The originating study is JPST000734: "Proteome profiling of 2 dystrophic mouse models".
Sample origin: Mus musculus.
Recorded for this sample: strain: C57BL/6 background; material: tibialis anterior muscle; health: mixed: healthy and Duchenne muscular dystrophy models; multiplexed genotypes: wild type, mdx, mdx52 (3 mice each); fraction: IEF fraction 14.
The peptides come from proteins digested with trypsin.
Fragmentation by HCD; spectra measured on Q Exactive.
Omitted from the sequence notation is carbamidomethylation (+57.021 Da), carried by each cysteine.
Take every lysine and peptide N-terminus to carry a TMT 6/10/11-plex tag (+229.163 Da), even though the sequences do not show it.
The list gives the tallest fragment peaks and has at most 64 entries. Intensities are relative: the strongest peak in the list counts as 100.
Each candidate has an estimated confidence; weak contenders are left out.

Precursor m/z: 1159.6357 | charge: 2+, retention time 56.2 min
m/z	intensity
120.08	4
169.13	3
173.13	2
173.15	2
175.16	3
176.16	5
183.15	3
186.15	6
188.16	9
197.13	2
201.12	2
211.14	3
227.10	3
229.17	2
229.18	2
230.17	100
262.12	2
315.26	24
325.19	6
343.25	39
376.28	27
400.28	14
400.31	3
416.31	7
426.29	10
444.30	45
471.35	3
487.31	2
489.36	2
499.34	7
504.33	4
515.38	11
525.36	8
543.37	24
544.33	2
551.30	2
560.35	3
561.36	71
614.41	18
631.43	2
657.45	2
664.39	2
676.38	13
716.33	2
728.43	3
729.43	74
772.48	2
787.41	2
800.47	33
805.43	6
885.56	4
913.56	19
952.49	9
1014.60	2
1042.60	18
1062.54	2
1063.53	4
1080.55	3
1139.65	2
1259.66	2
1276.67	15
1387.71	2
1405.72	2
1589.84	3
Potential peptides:
#1 LTVADALEPVQFEDGQK - high
Modifications: only the fixed ones; Calculated monoisotopic mass: 2317.2571 Da; Error: -0.1 ppm; From protein: cAMP-dependent protein kinase type I-alpha regulatory subunit (Prkar1a, Q9DBC7); Residues: 265-281; Taxon: Mus musculus
Identified fragments:
120.08	4	immonium F
169.13	3	internal PV-CO
173.13	2	internal TV-CO
173.15	2	n/a
175.16	3	n/a
176.16	5	n/a
183.15	3	n/a
186.15	6	n/a
188.16	9	n/a
197.13	2	internal PV
201.12	2	internal TV
211.14	3	n/a
227.10	3	internal EP
229.17	2	n/a
229.18	2	n/a
230.17	100	intact tag
262.12	2	n/a
315.26	24	a1
325.19	6	internal PVQ
343.25	39	b1
376.28	27	y1
400.28	14	n/a
400.31	3	n/a
416.31	7	a2
426.29	10	b2-H2O
444.30	45	b2
471.35	3	n/a
487.31	2	y2-NH3
489.36	2	n/a
499.34	7	n/a
504.33	4	y2
515.38	11	a3
525.36	8	b3-H2O
543.37	24	b3
544.33	2	y3-NH3
551.30	2	n/a
560.35	3	n/a
561.36	71	y3
614.41	18	b4
631.43	2	n/a
657.45	2	n/a
664.39	2	n/a
676.38	13	y4
716.33	2	internal PVQFED
728.43	3	n/a
729.43	74	b5
772.48	2	a6
787.41	2	y5-H2O
800.47	33	b6
805.43	6	y5
885.56	4	a7
913.56	19	b7
952.49	9	y6
1014.60	2	a8
1042.60	18	b8
1062.54	2	y7-H2O
1063.53	4	y7-NH3
1080.55	3	y7
1139.65	2	b9
1259.66	2	y9-NH3
1276.67	15	y9
1387.71	2	y10-H2O
1405.72	2	y10
1589.84	3	y12